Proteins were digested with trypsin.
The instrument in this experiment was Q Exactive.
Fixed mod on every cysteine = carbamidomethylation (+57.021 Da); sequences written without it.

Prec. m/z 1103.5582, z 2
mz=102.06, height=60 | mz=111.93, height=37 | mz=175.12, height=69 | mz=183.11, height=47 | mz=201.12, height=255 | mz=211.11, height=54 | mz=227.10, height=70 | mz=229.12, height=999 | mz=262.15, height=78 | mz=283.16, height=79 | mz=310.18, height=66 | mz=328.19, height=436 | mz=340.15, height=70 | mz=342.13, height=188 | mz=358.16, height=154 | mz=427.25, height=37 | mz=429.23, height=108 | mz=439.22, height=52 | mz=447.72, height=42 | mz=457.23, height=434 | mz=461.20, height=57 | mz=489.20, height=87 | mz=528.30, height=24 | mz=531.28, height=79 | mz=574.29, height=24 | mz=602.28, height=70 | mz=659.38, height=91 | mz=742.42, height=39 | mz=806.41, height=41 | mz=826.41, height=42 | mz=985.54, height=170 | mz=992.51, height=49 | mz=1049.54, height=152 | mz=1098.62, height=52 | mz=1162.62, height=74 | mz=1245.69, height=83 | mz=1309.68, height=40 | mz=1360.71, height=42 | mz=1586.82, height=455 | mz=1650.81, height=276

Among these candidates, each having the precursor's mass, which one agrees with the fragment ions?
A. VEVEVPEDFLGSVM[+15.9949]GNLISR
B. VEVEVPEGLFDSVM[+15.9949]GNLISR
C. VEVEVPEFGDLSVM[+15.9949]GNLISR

Answer: A
For the b and y ions, the match counts are 12 for A, 9 for B and 9 for C.

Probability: 0.99
Peak annotations: {"102.06": "Imm-E", "175.12": "y(1)", "201.12": "a(2)", "211.11": "b(2)-18", "227.10": "int(PE)", "229.12": "b(2)", "262.15": "y(2)", "310.18": "b(3)-18", "328.19": "b(3)", "340.15": "int(EVE-18)", "342.13": "int(PED)", "358.16": "int(EVE)", "429.23": "a(4)", "439.22": "b(4)-18", "457.23": "b(4)", "489.20": "int(PEDF)", "602.28": "int(PEDFL)", "659.38": "y(6)", "742.42": "y(7)-64", "806.41": "y(7)", "985.54": "y(10)-64", "992.51": "y(9)", "1049.54": "y(10)", "1098.62": "y(11)-64", "1162.62": "y(11)", "1245.69": "y(12)-64", "1309.68": "y(12)", "1586.82": "y(15)-64", "1650.81": "y(15)"}